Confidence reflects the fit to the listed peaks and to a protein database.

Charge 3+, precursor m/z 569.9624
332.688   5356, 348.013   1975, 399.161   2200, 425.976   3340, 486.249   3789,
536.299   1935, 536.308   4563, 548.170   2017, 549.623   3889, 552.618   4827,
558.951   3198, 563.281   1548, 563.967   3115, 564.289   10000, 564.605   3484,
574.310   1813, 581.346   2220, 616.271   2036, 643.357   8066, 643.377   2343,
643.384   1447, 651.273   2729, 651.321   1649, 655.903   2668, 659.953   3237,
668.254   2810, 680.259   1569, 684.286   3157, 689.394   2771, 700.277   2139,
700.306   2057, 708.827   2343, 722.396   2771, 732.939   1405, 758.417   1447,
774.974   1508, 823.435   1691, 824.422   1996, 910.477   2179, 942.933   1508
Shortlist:
1. IRELMNQTWEIFK	very likely
Modifications: none
Chemical formula: C78H122N20O21S
Monoisotopic mass: 1706.8814 Da
Precursor mass error: -9.4 ppm
Backbone bonds with an ion: 4 of 12
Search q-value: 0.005
Protein's organism: Candidatus Lokiarchaeum
Measured neutral mass: 1706.865 Da
Identified fragments:
m/z 536.308: y4+
m/z 823.435: y6+
m/z 643.357: b5+
m/z 651.321: b10++
m/z 563.967: precursor-H2O+++
m/z 564.289: precursor-NH3+++

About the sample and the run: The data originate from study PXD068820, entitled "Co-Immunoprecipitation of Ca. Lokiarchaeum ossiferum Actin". The sample was sourced from Candidatus Lokiarchaeum ossiferum. Experimental condition: material: formaldehyde-crosslinked cell lysate; treatment: anti-Lokiactin antibody pull-down; extract: immunoprecipitation, on-bead digest. Digest: trypsin. Mass spectrometer used: timsTOF HT.